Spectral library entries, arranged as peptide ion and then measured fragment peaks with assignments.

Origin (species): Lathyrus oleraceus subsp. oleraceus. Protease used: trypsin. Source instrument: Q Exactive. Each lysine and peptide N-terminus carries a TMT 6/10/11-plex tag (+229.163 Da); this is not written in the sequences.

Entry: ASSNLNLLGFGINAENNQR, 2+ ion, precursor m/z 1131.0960
158.092	89	y1-17
175.119	215	y1
188.160	104	?
230.170	894	whole tag
253.248	823	?
255.256	820	?
259.268	909	?
273.212	312	a1
301.207	467	b1
303.178	76	y2
360.245	140	a2
388.239	322	b2
447.277	163	a3
475.271	265	b3
514.237	164	y4-17
531.263	303	y4
561.319	282	a4
571.304	150	b4-18
589.314	760	b4
674.404	252	a5
702.399	327	b5
731.343	107	y6
788.443	166	a6
799.419	90	b6-17
816.441	999	b6
845.386	116	y7
901.528	161	a7
929.525	450	b7
1015.489	192	y9
1042.608	189	b8
1099.635	130	b9
1162.564	97	y10
1219.582	468	y11
1332.672	217	y12
1445.750	149	y13
1559.792	186	y14
2087.042	116	?
2104.057	225	?
2106.067	92	?
2261.183	191	prec
Probability correct: 99%

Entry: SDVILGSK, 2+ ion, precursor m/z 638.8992
110.072	29	?
173.150	43	?
175.119	23	?
186.153	42	?
188.160	23	?
230.170	443	whole tag
248.181	16	?
253.245	999	?
255.250	727	?
257.259	403	?
259.265	304	?
273.212	19	?
289.207	37	a1
317.202	47	b1
360.244	34	?
376.276	119	y1
414.219	17	b2-18
431.188	19	?
432.229	530	b2
463.308	55	y2
474.240	18	?
503.304	52	a3
520.330	193	y3
531.298	256	b3
588.281	34	?
616.388	46	y4-17
633.413	169	y4
644.382	243	b4
659.357	20	?
687.352	16	?
729.474	15	y5-17
746.499	83	y5
757.465	68	b5
814.489	51	b6
845.567	46	y6
919.532	21	?
1047.623	16	?
1119.665	38	?
1121.669	146	?
1276.788	392	prec
Probability correct: 99%

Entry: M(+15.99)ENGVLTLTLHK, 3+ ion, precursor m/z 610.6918
110.072	200	imm. H
175.119	50	?
187.144	129	int(LT-28)
197.128	47	int(LT-18)
215.139	99	int(LT)
230.170	397	whole tag
253.245	420	?
255.259	368	?
257.266	285	?
259.272	216	?
298.175	40	?
313.207	44	?
313.713	46	y3(2+)
365.691	65	?
366.182	48	?
376.276	595	y1
442.248	41	b2-64
513.335	999	y2
530.293	107	?
556.293	77	b3-64
613.314	281	b4-64
620.292	59	b3
621.336	71	?
626.419	150	y3
661.332	41	?
677.313	379	b4
684.388	235	?
712.383	401	b5-64
727.467	162	y4
748.386	104	a5
775.373	45	?
776.380	372	b5
825.466	180	b6-64
840.551	41	y5
882.493	45	?
889.464	136	b6
908.502	140	?
926.515	136	b7-64
941.598	45	y6
990.513	40	b7
Probability correct: 99%